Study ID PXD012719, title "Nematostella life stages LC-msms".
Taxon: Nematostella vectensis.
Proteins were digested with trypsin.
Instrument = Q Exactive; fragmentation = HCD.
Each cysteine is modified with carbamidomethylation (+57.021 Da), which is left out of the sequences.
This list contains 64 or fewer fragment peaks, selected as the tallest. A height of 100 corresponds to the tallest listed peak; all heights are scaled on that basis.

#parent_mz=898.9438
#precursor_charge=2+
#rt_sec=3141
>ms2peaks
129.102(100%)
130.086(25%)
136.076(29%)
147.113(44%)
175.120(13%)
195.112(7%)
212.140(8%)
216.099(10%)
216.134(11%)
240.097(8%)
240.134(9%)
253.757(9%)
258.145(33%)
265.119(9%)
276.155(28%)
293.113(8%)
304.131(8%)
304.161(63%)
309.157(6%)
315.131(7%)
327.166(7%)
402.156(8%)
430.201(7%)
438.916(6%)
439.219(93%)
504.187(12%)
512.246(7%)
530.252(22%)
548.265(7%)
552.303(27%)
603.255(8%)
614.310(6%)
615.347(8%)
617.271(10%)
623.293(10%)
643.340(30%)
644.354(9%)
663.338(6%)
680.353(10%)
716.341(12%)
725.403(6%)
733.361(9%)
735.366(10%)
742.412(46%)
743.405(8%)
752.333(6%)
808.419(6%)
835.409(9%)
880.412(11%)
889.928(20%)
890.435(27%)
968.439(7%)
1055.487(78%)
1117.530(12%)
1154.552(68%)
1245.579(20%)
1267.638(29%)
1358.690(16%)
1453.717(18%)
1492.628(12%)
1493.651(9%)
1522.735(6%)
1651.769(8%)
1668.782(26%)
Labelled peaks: 129.102 (y1-H2O), 130.086 (y1-NH3), 136.076 (immonium Y), 147.113 (y1), 216.099 (SQ internal), 216.134 (b2), 258.145 (y2-H2O), 265.119 (YE-CO internal), 276.155 (y2), 293.113 (YE internal), 315.131 (QGE internal), 327.166 (b3-NH3), 439.219 (y3), 504.187 (SCQQ internal), 512.246 (b5-H2O), 530.252 (b5), 552.303 (y4), 615.347 (a6), 623.293 (b11++), 643.340 (b6), 663.338 (y5-NH3), 680.353 (y5), 742.412 (b7), 808.419 (y6), 889.928 (precursor-H2O++), 890.435 (precursor-NH3++), 968.439 (y7), 1055.487 (y8), 1117.530 (b10), 1154.552 (y9), 1245.579 (b11), 1267.638 (y10), 1358.690 (b12), 1453.717 (y12), 1651.769 (y14-NH3), 1668.782 (y14)
Sequence: KSQGEIVSCQQIYEK
Confidence: very high
Elemental formula: C76H125N21O27S; Mass error: -2.4 ppm; Share of listed intensity explained: 76%; Cleavages seen: 13 of 14; Taxon: Nematostella vectensis; Observed mass: 1795.873 Da; Stretches of unproven order: G4-E5